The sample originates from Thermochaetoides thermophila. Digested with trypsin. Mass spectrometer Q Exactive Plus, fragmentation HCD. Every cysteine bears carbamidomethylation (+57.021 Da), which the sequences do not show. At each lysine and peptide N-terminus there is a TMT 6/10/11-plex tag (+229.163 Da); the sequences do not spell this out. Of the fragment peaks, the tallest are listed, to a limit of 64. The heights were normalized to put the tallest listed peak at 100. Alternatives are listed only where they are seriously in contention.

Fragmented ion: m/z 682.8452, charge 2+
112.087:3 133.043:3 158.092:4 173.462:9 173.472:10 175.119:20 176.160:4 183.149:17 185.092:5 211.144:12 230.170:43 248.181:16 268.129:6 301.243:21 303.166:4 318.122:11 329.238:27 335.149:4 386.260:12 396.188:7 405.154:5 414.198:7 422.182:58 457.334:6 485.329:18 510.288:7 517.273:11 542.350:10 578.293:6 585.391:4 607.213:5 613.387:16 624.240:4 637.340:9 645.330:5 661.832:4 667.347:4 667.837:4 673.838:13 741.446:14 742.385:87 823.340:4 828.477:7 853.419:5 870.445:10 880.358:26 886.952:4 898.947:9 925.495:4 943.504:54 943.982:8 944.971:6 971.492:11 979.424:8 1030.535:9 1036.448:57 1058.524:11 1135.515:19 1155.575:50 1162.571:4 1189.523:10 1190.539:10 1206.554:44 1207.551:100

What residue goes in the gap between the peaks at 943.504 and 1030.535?
Observed 87.031, residue mass 87.032, matched to serine (S).

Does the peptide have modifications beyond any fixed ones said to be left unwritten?
The answer is no.

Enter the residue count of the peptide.
11 residues.

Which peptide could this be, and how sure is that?
VGVGAQSDSCR
Certainty: 99%

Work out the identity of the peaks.
175.119: y1
335.149: y2
422.182: y3
624.240: y5
823.340: y7
880.358: y8
979.424: y9
1036.448: y10
329.238: b1
386.260: b2
485.329: b3
542.350: b4
613.387: b5
741.446: b6
828.477: b7
943.504: b8
1030.535: b9
158.092: y1-NH3
318.122: y2-NH3
405.154: y3-NH3
607.213: y5-NH3
925.495: b8-H2O
301.243: a1
457.334: a3
585.391: a5
673.838: precursor-H2O²⁺
112.087: immonium R-NH3
133.043: immonium C(cam)
230.170: cleaved tag

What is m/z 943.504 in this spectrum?
The signal at m/z 943.504 corresponds to b8, namely the first 8 residues (VGVGAQSD), charge 1+.

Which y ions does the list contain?
y1, y2, y3, y5, y7, y8, y9 and y10.

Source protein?
alcohol dehydrogenase (NADP(+)) (CTHT_0000590, G0RYU3, Chaetomium thermophilum), residues 93 to 103.

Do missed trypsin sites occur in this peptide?
No missed sites.